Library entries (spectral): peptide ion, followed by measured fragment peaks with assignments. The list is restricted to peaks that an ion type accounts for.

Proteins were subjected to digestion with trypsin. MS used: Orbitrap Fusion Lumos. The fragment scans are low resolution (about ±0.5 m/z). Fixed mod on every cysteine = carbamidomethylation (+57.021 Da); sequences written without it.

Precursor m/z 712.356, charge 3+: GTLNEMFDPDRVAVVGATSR
* 254.1;6 (b(3)-H2O)
* 491.4;16 (y(5))
* 508.4;14 (y(10)++)
* 515.4;7 (b(5))
* 590.4;15 (y(6))
* 614.5;100 (y(12)++)
* 672.0;22 (y(13)++)
* 689.5;16 (y(7))
* 745.6;50 (y(14)++)
* 760.6;7 (y(8))
* 811.2;78 (y(15)++)
* 859.5;5 (y(9))
* 866.6;10 (y(16)-H2O++)
* 875.7;54 (y(16)++)
* 932.8;77 (y(17)++)
* 937.8;12 (b(18)++)
* 989.2;21 (y(18)++)
ID confidence: secure

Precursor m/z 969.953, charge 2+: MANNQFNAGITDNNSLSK
* 234.2;12 (y(2))
* 317.2;11 (b(3))
* 414.2;8 (b(4)-NH3)
* 431.3;20 (b(4))
* 434.3;8 (y(4))
* 541.3;9 (b(5)-H2O)
* 542.3;17 (b(5)-NH3)
* 548.4;12 (y(5))
* 644.4;18 (y(6)-H2O)
* 662.4;30 (y(6))
* 689.3;12 (b(6)-NH3)
* 706.3;15 (b(6))
* 777.4;33 (y(7))
* 860.4;9 (y(8)-H2O)
* 878.5;91 (y(8))
* 891.6;8 (b(8))
* 930.5;11 (b(9)-H2O)
* 961.3;20 (precursor-H2O++)
* 991.6;19 (y(9))
* 1030.6;18 (y(10)-H2O)
* 1048.6;100 (y(10))
* 1101.7;12 (y(11)-H2O)
* 1119.6;71 (y(11))
* 1216.7;27 (y(12)-NH3)
* 1233.7;89 (y(12))
* 1363.7;20 (y(13)-NH3)
* 1380.8;83 (y(13))
* 1491.8;21 (y(14)-NH3)
* 1508.8;14 (y(14))
ID confidence: secure

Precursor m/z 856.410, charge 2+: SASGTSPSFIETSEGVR
* 175.2;2 (y(1))
* 228.2;4 (b(3)-H2O)
* 246.1;2 (b(3))
* 331.2;3 (y(3))
* 386.2;3 (b(5)-H2O)
* 473.3;5 (b(6)-H2O)
* 547.4;3 (y(5))
* 611.5;10 (y(11)++)
* 648.4;9 (y(6))
* 654.9;3 (y(12)++)
* 759.4;5 (y(7)-H2O)
* 777.4;20 (y(7))
* 847.5;6 (precursor-H2O++)
* 890.5;18 (y(8))
* 1037.6;15 (y(9))
* 1106.6;3 (y(10)-H2O)
* 1124.6;14 (y(10))
* 1203.7;6 (y(11)-H2O)
* 1221.7;100 (y(11))
* 1308.7;33 (y(12))
* 1409.8;7 (y(13))
* 1466.8;6 (y(14))
* 1553.9;4 (y(15))
ID confidence: secure